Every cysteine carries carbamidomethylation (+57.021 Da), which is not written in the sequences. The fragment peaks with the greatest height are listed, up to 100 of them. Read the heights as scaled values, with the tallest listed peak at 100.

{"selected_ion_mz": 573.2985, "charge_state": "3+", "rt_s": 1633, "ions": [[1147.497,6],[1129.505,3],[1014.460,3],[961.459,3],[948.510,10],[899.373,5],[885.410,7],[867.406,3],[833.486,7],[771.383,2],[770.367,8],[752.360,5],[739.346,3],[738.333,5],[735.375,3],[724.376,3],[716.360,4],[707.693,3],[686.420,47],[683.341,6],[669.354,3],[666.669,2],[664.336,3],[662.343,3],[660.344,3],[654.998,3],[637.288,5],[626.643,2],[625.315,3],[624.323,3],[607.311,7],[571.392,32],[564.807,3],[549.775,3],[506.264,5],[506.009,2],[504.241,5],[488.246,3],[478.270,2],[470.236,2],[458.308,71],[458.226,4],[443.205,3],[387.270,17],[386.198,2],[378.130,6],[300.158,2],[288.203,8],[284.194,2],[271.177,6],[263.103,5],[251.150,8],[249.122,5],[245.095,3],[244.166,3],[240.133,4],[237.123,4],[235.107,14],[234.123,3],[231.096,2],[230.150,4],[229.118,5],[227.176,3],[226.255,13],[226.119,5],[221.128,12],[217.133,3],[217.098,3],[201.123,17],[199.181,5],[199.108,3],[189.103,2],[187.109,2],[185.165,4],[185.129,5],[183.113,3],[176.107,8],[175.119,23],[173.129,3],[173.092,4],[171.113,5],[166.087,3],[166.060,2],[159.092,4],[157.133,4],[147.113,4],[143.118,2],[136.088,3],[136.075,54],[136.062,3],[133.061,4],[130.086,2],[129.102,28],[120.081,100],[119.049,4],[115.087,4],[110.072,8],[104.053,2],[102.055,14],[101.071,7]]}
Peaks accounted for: 175.12 = y1 +R, 288.20 = y2 +L, 387.27 = y3 +V, 458.31 = y4 +A, 571.39 = y5 +I, 686.42 = y6 +D, 833.49 = y7 +F, 948.51 = y8 +D, 735.38 = y12++, 249.12 = b2 +FT, 506.26 = b4 +KE, 607.31 = b5 +T, 770.37 = b6 +Y, 885.41 = b7 +D, 443.21 = b7++, 1147.50 = b9 +FD, 271.18 = y2-NH3, 662.34 = y11-H2O++, 488.25 = b4-H2O, 752.36 = b6-H2O, 1014.46 = b8-H2O, 1129.51 = b9-H2O, 221.13 = a2, 143.12 = int AV-CO, 157.13 = int IA-CO, 171.11 = int AV, 185.13 = int IA, 201.12 = int DI-CO, 229.12 = int DI, 230.15 = int TK, 231.10 = int ET, 235.11 = int DF-CO, 263.10 = int DF, 300.16 = int DIA, 378.13 = int DFD, 102.06 = Imm-E, 120.08 = Imm-F, 136.08 = Imm-Y
Suggested sequence: FTKETYDFDIAVLR 99%
Modified residues: none
Elemental formula: C80H120N18O24
Precursor mass error: +0.8 ppm
Share of listed intensity explained: 68%
Cleavages seen: 11 of 13
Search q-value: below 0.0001
From protein: Coagulation factor X (F10, P00742)
Organism: Homo sapiens
Measured neutral mass: 1716.874 Da

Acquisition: Species of origin: Homo sapiens. Sample conditions: material: ancient tooth. Enzyme: trypsin. Instrument = Orbitrap Exploris 480.